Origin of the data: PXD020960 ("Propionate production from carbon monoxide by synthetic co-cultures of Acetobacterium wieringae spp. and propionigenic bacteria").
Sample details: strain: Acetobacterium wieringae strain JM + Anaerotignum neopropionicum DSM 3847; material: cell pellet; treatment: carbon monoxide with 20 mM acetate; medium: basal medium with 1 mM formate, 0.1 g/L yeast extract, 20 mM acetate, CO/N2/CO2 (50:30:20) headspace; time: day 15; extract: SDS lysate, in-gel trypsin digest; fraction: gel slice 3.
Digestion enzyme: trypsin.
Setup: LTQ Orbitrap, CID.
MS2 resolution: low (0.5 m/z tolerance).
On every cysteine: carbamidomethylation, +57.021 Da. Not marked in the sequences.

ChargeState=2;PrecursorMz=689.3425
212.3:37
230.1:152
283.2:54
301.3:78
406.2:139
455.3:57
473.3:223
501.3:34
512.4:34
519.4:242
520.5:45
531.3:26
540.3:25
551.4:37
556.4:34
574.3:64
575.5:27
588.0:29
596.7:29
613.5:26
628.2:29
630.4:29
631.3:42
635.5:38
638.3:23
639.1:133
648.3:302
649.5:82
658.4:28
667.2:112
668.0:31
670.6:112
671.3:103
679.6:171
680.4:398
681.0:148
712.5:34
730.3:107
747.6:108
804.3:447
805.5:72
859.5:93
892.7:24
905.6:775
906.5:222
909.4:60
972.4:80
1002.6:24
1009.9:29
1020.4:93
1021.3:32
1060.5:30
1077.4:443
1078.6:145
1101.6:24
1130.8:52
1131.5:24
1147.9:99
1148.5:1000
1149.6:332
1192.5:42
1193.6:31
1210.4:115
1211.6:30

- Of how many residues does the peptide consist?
  13 amino acid residues.

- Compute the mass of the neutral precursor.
  That works out to 1376.670 Da: (m/z − 1.00728) × 2.

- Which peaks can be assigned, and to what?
  y3: 406.2
y4: 519.4
y5: 648.3
y6: 747.6
y7: 804.3
y8: 905.6
y9: 1020.4
y10: 1077.4
y11: 1148.5
y12^2: 639.1
b2: 230.1
b3: 301.3
b5: 473.3
b6: 574.3
b8: 730.3
b9: 859.5
b10: 972.4
y4-18: 501.3
y9-18: 1002.6
y10-17: 1060.5
y11-17: 1131.5
b2-18: 212.3
b3-18: 283.2
b5-18: 455.3
b8-18: 712.5
parent-18^2: 680.4
y4 M+1: 520.5
b6 M+1: 575.5
y7 M+1: 805.5
y8 M+1: 906.5
y9 M+1: 1021.3
y10 M+1: 1078.6
y11 M+1: 1149.6

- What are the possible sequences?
  * TKAGDTGVEICAR [very high, 99%]

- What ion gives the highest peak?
  m/z 1148.5 corresponds to y11, i.e. the last 11 residues (AGDTGVEICAR), charge 1+.

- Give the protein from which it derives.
  Methylenetetrahydrofolate reductase (yitJ, A0A1F2PCV5, Acetobacterium wieringae), residues 249 to 261.